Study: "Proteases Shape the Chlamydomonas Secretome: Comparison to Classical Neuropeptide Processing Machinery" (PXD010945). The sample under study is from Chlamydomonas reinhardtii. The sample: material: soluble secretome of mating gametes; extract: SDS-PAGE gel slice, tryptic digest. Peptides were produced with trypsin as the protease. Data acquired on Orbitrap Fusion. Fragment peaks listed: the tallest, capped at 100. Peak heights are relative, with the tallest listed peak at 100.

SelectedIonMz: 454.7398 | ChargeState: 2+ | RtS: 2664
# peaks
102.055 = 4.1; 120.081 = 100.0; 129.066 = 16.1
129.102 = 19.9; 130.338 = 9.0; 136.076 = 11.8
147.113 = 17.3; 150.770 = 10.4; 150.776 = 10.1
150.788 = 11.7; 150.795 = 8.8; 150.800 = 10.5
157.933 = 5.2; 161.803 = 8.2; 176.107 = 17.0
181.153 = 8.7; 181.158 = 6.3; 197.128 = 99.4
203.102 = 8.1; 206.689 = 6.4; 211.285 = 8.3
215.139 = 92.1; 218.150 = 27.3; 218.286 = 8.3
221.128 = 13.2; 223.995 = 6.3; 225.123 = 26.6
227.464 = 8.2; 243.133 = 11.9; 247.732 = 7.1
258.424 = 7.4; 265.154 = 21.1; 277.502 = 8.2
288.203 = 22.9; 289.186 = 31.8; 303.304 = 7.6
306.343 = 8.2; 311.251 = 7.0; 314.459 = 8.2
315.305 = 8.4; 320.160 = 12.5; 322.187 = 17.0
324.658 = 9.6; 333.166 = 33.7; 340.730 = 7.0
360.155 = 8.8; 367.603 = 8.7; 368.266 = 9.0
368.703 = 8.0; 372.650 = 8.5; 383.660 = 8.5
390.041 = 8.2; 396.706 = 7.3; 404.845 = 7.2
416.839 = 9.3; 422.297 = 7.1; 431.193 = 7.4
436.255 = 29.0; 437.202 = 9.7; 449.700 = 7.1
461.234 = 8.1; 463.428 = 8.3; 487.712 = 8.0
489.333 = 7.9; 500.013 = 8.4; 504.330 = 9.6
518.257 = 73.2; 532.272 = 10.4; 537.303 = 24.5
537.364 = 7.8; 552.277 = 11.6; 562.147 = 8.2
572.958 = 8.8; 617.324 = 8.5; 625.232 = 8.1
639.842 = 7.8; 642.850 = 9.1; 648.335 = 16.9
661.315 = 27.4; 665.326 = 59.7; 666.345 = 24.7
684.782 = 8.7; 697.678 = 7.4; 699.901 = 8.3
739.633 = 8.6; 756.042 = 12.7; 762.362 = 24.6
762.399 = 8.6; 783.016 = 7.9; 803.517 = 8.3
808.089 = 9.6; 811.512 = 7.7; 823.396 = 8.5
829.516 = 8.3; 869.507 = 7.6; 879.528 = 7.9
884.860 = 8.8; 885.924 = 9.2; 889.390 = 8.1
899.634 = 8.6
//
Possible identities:
  EIETFAAK: 0.99
PTMs: none
Formula: C41H65N9O14
Intensity explained: 32%
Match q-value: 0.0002
Observed mass: 907.465 Da
Explained peaks:
  102.055 a1
  120.081 imm(F)
  129.102 y1-H2O
  147.113 y1
  215.139 a2
  218.150 y2
  225.123 b2-H2O
  243.133 b2
  289.186 y3
  320.160 int TFA
  436.255 y4
  537.303 y5
  648.335 y6-H2O
  666.345 y6
  762.362 b7
  762.399 y7-NH3